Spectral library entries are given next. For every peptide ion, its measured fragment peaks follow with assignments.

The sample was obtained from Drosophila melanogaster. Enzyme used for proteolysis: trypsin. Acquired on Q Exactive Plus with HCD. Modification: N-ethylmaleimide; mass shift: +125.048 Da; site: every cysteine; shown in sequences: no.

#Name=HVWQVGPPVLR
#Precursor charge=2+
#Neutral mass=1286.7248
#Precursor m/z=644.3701
m/z	intensità	assegnazione
1051.61	999	y9
237.13	872	b2
209.14	760	a2
110.07	554	H immonium
638.40	316	y6
129.10	202
175.12	195	y1
120.08	187
737.47	164	y7
865.53	164	y8
1150.67	122	y10
136.08	113
147.11	105
551.27	104	b4
423.21	91	b3
581.38	90	y5
650.34	86	b5
405.20	84	b3-H2O
834.41	77
402.25	71
251.15	71
790.37	69
635.37	68	prec-H2O++
138.07	67
173.13	65
102.06	63
257.15	61
116.84	50
130.09	49
1004.46	48
579.29	47
201.12	46
101.07	45	Q immonium
228.13	44	internal QV
215.14	44
115.09	44
237.09	43
683.35	41
223.16	41
612.85	41
505.24	41
627.35	40
732.88	40
200.14	38	internal QV-CO
414.22	38	internal VWQ
400.17	37
171.15	37
675.34	36
143.08	35
346.18	35
622.35	34	a5
276.15	34
288.20	34	y2
870.41	34
197.13	33	internal PV
112.09	33	R-NH3 immonium
218.15	33
185.17	33
254.15	32	internal VGP
97.17	32
227.10	31
846.45	31
707.36	30	b6
128.11	29
END
Confidence: 99%

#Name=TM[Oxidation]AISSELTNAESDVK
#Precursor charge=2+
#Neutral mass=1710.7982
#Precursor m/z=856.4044
m/z	intensità	assegnazione
320.13	999	b3
1279.60	972	y12
249.09	602	b2
1463.72	352	y14
1459.72	316
343.21	298
1192.57	286	y11
214.05	279
129.10	259	y1-H2O
405.22	248	a4
863.41	246	y8
251.15	234
1392.69	204	y13
1105.54	199	y10
433.21	188	b4
976.50	187	y9
147.11	184	y1
120.08	183
448.24	158	y4
175.12	156
1458.71	142
561.31	126
730.36	124
234.12	111
166.06	110
943.54	108
185.09	107	b2-CH4SO
762.36	105	y7
150.06	105
847.41	95	prec-H2O++
1172.65	94
596.25	91
824.41	88	prec-CH4SO++
942.54	83
234.14	81
1210.60	80
456.29	78
577.28	78	y5
648.32	77	y6
151.06	76
838.42	76
246.18	75	y2
828.49	75
302.12	72	b3-H2O
520.24	72	b5
130.09	69	y1-NH3
408.27	68
407.26	67
742.36	66
727.45	65
211.14	61
301.11	61
1261.59	60	y12-H2O
823.42	59
256.13	58	b3-CH4SO
223.16	58
332.12	57
224.24	57
219.08	56	internal M[Oxidation]A
650.32	55
456.32	54
851.41	53
159.09	53
448.18	51
END
Confidence: 99%

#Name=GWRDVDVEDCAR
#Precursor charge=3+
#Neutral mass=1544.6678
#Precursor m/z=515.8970
m/z	intensità	assegnazione
729.33	999	b6
129.10	753
597.35	616
589.24	610	y4
718.28	556	y5
383.21	472
341.22	429
110.07	414
175.12	388	y1
120.08	378
136.08	363
496.30	295
710.43	291
474.21	288	y3
201.12	243
159.11	217
700.27	199	y5-H2O
711.91	192
244.17	186
833.38	178
201.07	165
293.66	157
199.18	152
711.41	147
474.94	146
246.16	145	y2
636.31	139
187.11	134
828.40	133	b7
817.35	113	y6
443.18	105
130.07	98
565.27	97
614.30	93	b5
147.11	91
537.29	90
299.18	88
187.14	86
651.79	86	y10++
400.71	86
392.19	85
370.71	79
663.22	78
669.30	77
647.99	72
403.20	71
776.31	69
226.16	69
365.17	68	b6++
244.11	67	b2
312.18	67
518.20	67
130.09	67
547.32	65
276.17	63
213.12	63
216.11	62	a2
474.61	61
171.15	60
312.10	60
586.31	60	a5
115.09	60
227.14	59
614.35	58
END
Confidence: 99%